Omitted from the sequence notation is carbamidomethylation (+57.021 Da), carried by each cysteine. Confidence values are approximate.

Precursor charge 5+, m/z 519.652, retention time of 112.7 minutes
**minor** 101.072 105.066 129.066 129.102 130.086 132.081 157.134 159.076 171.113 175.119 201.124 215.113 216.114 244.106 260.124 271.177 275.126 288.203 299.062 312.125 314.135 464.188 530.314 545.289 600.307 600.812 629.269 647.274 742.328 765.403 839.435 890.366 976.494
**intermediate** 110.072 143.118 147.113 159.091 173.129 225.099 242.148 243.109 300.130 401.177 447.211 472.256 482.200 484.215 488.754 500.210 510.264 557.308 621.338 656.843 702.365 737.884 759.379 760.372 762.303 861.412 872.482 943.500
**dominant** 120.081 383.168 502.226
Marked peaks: 447.211 = b4, 110.072 = imm H, 737.884 = y12(2+), 702.365 = y11(2+), 159.091 = imm W, 861.412 = y14(2+), 488.754 = y8(2+), 275.126 = b2, 600.812 = y10-NH3(2+), 839.435 = y7, 271.177 = y2-NH3, 976.494 = y8, 742.328 = b7-H2O, 101.072 = imm Q, 314.135 = internal PES, 175.119 = y1, 545.289 = y9(2+), 288.203 = y2
Proposed peptide: HHTAPESLSCAWQLHGDHLELR - probable, 90%
PTMs: only the fixed ones | Elemental formula: C112H168N36O34S | Calculated mass: 2593.2244 Da | Intensity explained: 21% | Cleavages seen: 10 of 21 | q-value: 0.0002 | Protein: Trimethyllysine dioxygenase, mitochondrial (TMLHE, Q5F4B3) | Residues: 39-60 | Cleavage: one end was not made by the enzyme | Order taken from the database: T3-A4, P5-L8, S9-C10, W12-Q13, G16-E20

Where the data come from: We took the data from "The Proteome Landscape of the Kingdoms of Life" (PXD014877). Sample details: organism: Gallus gallus; fraction: high-pH fraction 7. Digestion protease: trypsin. Measured on Q Exactive (HCD).